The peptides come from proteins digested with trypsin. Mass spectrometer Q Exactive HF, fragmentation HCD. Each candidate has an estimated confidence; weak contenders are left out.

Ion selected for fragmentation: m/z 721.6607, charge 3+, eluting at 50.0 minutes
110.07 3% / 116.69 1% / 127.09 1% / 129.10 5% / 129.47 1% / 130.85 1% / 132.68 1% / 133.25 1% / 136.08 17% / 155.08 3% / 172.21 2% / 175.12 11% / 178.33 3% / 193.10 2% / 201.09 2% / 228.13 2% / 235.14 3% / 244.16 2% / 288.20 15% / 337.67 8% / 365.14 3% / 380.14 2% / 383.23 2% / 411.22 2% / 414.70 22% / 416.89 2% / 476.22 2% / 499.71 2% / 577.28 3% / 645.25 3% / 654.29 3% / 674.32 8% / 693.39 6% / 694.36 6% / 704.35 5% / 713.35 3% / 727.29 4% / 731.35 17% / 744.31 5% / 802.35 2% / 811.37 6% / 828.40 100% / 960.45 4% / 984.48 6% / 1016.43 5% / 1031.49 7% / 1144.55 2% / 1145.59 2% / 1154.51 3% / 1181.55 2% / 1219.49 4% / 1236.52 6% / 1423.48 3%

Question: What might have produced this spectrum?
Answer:
1) AENNSEVGASGYGVPGPTWDR, confident

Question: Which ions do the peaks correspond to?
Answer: {"internal PG-CO": 127.09, "imm Y": 136.08, "internal PG": 155.08, "y1": 175.12, "b2": 201.09, "y5^2": 337.67, "internal SGYG": 365.14, "y7^2": 414.70, "y3": 476.22, "b6": 645.25, "internal PGPTWD": 654.29, "y5": 674.32, "b7-NH3": 727.29, "y6": 731.35, "b7": 744.31, "y7-NH3": 811.37, "y7": 828.40, "y9": 984.48, "b11": 1016.43, "b13-NH3": 1219.49, "b13": 1236.52}

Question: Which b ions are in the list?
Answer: b2, b6, b7, b11 and b13.